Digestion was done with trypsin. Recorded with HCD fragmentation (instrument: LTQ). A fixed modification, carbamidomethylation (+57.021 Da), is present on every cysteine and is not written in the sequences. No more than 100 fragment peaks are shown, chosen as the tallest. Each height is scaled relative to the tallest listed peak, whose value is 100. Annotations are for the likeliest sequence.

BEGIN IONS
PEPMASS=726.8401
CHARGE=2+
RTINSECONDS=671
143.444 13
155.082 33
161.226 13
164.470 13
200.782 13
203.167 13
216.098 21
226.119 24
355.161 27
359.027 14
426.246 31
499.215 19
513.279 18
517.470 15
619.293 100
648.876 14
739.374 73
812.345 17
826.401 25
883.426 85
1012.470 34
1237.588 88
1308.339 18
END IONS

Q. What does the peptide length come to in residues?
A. Peptide length = 15 residues.

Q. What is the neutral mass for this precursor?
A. 1451.666 Da. Working: subtract the proton mass 1.00728 from the m/z, then multiply by 2.

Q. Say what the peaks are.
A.
| m/z | ion |
|---|---|
| 426.246 | y4 |
| 513.279 | y5 |
| 739.374 | y7 |
| 826.401 | y8 |
| 883.426 | y9 |
| 1012.470 | y10 |
| 1237.588 | y13 |
| 619.293 | y13++ |
| 216.098 | b2 |
| 155.082 | internal-PG |
| 226.119 | internal-QP |
| 355.161 | internal-PGAE |
| 499.215 | internal-PGAEGS |

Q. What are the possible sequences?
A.
* SQPGAEGSPESPPGR (prob. 0.99)

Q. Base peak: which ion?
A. The signal at m/z 619.293 is annotated y13++: the last 13 residues (PGAEGSPESPPGR), charge 2+.

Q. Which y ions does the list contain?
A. y4, y5, y7, y8, y9, y10 and y13.

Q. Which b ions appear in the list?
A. b2.

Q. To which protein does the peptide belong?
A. Muscarinic acetylcholine receptor M1 (Chrm1, P12657), residues 244 to 258.